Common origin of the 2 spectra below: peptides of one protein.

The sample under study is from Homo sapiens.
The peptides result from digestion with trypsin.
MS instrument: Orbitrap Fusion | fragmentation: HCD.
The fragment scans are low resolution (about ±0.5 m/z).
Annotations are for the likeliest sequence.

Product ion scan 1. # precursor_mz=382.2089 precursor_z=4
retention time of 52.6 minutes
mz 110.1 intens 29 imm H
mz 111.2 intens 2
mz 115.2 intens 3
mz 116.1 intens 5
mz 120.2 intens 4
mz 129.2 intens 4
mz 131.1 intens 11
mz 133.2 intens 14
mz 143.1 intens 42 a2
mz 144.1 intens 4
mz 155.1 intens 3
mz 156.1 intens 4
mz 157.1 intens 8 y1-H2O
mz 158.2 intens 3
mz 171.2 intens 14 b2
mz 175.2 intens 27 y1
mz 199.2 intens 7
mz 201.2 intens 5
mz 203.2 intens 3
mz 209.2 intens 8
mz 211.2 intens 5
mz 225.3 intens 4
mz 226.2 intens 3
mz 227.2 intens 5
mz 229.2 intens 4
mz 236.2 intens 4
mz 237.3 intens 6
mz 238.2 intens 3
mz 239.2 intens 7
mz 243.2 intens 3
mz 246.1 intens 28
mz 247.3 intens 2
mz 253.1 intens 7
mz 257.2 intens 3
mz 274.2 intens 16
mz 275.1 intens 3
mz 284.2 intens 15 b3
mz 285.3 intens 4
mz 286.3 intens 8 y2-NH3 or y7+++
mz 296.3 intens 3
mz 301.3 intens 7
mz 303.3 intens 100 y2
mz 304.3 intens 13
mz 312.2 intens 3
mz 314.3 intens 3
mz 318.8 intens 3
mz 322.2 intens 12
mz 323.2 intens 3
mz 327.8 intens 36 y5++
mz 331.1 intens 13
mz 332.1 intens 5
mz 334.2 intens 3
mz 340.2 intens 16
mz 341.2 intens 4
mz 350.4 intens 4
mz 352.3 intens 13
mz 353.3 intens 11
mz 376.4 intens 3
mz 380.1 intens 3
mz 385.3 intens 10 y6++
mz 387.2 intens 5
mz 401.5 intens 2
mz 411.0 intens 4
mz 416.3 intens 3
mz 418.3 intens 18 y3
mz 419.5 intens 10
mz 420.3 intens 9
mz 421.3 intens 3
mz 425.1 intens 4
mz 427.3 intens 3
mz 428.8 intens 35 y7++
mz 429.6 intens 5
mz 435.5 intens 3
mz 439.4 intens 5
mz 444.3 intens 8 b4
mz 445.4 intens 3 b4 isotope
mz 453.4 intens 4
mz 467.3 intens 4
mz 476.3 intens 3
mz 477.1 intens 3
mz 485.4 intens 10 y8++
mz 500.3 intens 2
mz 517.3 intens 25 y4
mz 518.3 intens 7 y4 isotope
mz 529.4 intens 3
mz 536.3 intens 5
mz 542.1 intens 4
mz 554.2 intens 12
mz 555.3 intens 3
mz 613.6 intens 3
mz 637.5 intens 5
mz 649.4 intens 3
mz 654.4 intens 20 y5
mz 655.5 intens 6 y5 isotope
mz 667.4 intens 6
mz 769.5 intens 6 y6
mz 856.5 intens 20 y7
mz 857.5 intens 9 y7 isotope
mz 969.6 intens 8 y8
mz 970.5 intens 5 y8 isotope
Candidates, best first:
- GLLC[+57.0215]LLSDHVDKR	high, 99%

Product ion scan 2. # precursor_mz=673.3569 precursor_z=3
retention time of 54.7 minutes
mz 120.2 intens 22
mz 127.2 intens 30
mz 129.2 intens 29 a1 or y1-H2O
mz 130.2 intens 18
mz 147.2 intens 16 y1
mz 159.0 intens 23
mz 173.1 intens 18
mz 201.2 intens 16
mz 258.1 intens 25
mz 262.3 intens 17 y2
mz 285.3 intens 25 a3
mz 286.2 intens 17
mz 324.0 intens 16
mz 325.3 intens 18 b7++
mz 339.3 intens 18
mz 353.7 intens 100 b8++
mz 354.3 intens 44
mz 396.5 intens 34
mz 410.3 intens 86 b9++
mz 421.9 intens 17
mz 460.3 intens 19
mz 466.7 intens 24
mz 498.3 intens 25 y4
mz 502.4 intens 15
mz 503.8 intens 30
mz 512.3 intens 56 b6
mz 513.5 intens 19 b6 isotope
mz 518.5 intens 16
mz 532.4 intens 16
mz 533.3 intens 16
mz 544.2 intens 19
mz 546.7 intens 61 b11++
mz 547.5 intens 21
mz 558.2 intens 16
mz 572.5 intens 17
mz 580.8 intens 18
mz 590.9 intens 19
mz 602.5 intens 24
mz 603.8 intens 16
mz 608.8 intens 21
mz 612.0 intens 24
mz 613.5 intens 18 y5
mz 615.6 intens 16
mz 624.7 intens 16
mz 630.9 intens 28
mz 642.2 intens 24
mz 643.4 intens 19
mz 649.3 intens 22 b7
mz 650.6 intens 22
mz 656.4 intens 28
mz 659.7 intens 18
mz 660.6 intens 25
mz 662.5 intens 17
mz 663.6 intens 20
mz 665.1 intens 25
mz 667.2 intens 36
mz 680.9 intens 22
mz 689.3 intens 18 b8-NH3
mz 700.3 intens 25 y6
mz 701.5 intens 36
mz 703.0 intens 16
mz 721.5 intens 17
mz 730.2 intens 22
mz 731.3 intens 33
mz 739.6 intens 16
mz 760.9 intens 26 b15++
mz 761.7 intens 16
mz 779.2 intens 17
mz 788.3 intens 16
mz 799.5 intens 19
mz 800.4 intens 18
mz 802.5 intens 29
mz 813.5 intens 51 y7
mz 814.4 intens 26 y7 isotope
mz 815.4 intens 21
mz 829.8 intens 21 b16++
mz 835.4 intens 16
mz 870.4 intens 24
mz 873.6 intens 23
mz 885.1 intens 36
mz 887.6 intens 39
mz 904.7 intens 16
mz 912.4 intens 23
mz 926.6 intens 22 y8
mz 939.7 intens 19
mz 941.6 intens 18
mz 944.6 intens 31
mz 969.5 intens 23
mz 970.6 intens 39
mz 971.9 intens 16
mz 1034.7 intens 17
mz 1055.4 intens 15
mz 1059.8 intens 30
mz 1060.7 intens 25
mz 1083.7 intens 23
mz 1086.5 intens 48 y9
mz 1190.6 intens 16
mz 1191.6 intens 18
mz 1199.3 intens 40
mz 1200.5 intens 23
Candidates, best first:
- RGVAGAHGLLC[+57.0215]LLSDHVDK	high, 99%

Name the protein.
Glyoxylate reductase/hydroxypyruvate reductase (GRHPR, Q9UBQ7).

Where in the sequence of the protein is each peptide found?
RGVAGAHGLLCLLSDHVDK (47-65), GLLCLLSDHVDKR (54-66).

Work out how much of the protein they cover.
Sequence coverage: 20/328 residues, 6%.